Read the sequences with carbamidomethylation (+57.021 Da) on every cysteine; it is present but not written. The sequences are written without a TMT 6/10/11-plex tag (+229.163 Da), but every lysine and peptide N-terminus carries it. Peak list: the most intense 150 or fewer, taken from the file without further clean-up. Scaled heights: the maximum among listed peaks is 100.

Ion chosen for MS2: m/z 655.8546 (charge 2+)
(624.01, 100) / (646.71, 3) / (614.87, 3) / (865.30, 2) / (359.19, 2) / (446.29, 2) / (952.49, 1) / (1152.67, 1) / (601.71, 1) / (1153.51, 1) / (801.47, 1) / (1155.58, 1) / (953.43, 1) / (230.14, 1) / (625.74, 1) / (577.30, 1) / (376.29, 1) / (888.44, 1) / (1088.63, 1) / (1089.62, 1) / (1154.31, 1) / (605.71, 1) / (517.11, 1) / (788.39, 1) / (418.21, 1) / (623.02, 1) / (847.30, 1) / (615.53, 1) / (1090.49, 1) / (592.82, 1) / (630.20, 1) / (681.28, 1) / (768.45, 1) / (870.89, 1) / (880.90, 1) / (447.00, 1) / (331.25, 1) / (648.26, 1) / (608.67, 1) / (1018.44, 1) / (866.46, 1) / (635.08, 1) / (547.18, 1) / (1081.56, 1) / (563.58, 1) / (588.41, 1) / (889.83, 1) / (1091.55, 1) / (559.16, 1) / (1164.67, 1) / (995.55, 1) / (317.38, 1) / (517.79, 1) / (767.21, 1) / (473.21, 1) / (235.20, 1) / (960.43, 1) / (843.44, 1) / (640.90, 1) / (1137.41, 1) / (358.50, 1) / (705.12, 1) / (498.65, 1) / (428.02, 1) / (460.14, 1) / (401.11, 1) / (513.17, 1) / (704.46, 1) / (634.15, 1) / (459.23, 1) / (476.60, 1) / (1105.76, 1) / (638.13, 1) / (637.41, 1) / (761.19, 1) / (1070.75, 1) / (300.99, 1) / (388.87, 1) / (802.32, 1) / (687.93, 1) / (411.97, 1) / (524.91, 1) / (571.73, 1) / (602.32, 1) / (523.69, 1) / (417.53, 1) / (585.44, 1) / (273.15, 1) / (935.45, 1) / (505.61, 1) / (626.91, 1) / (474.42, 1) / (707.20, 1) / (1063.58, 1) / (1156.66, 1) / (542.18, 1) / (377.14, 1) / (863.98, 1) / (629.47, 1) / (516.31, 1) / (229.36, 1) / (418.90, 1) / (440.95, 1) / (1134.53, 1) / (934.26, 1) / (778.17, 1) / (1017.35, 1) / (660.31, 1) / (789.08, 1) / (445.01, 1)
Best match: ESPSGTM(ox)K [85%] or ESSCEIK [5%]
Modified residues: oxidation on M7
Precursor mass error: -0.5 ppm
Bond coverage: 2 of 7
Protein's organism: Homo sapiens
Precursor neutral mass: 1309.695 Da
Fragment assignments for the leading candidate:
* 646.71 = precursor-H2O++
* 865.30 = y(6)
* 359.19 = b(1)
* 866.46 = y(6) 13C

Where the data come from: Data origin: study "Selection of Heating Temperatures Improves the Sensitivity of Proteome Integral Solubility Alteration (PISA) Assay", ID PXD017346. Sample origin: Homo sapiens. Sample details: material: cell line lysate. Protease used: trypsin. Measured on Orbitrap Fusion (CID). Fragment masses are of low resolution, good to about 0.5 m/z.